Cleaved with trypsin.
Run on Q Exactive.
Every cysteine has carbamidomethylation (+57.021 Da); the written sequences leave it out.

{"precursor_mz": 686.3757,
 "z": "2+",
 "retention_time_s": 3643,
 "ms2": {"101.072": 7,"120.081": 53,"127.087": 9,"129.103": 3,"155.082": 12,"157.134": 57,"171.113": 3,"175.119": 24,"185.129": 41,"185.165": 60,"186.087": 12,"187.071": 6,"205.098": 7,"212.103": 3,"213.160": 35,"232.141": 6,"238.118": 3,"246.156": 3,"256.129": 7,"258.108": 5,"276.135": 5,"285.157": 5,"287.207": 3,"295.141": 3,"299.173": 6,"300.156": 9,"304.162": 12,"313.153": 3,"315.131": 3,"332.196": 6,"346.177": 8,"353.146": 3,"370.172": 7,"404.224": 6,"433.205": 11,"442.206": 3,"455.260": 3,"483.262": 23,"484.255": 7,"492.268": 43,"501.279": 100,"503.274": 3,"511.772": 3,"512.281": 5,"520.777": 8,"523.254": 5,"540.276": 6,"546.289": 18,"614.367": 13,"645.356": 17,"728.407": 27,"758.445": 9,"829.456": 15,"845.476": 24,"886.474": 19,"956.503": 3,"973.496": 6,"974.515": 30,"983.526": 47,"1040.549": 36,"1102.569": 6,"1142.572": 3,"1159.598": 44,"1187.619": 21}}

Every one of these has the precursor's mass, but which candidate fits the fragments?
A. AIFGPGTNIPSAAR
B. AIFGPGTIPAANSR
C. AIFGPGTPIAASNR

A
Per candidate, the matched b and y ions number 15 for A, 11 for B and 11 for C.

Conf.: confident
Peak assignments:
120.081,immonium F
127.087,GP-CO internal
155.082,GP internal
157.134,a2
175.119,y1
185.129,b2
205.098,FG internal
212.103,GPG internal
238.118,PGT-H2O internal
246.156,y2
256.129,PGT internal
313.153,GPGT internal
332.196,b3
370.172,PGTN internal
404.224,y4
483.262,y5-H2O
484.255,y5-NH3
492.268,y10++
501.279,y5
511.772,y11-H2O++
520.777,y11++
614.367,y6
728.407,y7
829.456,y8
886.474,y9
983.526,y10
1040.549,y11
1187.619,y12
Looks chimeric with: VLGQESLVLEER/2 at m/z 686.38, with b2 213.160, y2 304.162, y3 433.205, y4 546.289, y5 645.356, y6 758.445, y7 845.476, y8 974.515, y9 1102.569, y10 1159.598